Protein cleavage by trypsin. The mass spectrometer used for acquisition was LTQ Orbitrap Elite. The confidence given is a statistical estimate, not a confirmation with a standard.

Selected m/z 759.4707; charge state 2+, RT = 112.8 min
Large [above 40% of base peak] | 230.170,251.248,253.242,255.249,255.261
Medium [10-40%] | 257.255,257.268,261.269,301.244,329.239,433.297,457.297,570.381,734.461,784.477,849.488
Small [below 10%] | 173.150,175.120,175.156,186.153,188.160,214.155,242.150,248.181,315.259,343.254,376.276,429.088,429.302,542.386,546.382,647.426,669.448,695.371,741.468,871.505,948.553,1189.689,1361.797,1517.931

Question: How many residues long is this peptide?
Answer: Residues: 10.

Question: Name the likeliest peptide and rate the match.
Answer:
  [TMT6plex]-VQIVN[Deamidated]STLGK[TMT6plex], 99%

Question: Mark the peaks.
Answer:
230.170: cleaved tag
301.244: a1
329.239: b1
376.276: y1
429.302: a2
433.297: y2
457.297: b2
542.386: a3
546.382: y3
570.381: b3
647.426: y4
669.448: b4
734.461: y5
784.477: b5
849.488: y6
871.505: b6
948.553: y7
1189.689: y9
1517.931: precursor

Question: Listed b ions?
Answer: b1, b2, b3, b4, b5 and b6.

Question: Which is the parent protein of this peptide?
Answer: 2-amino-3-ketobutyrate coenzyme A ligase, mitochondrial (A0A3Q2C8Y7), residues 264 to 273.